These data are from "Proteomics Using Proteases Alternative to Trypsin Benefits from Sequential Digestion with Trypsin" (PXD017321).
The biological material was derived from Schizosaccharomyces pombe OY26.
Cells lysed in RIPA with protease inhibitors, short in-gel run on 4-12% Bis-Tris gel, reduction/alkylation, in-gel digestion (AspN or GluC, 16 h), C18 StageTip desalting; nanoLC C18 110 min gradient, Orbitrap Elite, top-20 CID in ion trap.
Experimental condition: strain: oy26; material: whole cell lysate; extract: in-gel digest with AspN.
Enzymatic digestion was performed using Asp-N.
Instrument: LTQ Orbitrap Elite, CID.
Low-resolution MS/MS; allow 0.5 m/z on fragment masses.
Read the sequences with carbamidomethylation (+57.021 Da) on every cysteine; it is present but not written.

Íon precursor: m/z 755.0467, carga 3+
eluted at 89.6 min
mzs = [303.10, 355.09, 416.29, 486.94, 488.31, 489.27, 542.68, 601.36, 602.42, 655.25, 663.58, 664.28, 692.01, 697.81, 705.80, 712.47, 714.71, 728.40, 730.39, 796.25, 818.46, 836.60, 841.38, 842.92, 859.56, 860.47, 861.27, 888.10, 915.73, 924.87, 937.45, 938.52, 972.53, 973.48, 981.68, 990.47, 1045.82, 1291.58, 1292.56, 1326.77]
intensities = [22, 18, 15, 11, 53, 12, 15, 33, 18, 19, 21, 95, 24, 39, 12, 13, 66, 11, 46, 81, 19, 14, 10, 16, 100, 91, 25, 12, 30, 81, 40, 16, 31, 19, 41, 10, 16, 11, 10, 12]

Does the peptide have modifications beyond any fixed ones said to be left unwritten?
Yes. Reportable: acetylation on the N-terminus.

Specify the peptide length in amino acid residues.
The peptide has 19 residues.

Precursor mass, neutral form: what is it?
The m/z less the proton mass (1.00728), all multiplied by 3, is 2262.118 Da.

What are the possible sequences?
[Acetyl]-MEIEKYTPEQIEELGKGAR - 99%

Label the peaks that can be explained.
| m/z | ion |
|---|---|
| 488.31 | y5 |
| 601.36 | y6 |
| 730.39 | y7 |
| 859.56 | y8 |
| 972.53 | y9 |
| 486.94 | y9++ |
| 1326.77 | y12 |
| 664.28 | y12++ |
| 714.71 | y13++ |
| 796.25 | y14++ |
| 924.87 | y16++ |
| 1045.82 | y18++ |
| 416.29 | b3 |
| 937.45 | b7 |
| 1291.58 | b10 |
| 712.47 | y7-H2O |
| 841.38 | y8-H2O |
| 818.46 | b6-H2O |
| 303.10 | b2 or y3 |
| 489.27 | y5 13C |
| 938.52 | b7 13C |
| 973.48 | y9 13C |
| 1292.56 | b10 13C |

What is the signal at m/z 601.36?
The peak at m/z 601.36 is assigned to y6, which represents the last 6 residues (LGKGAR), charge 1+.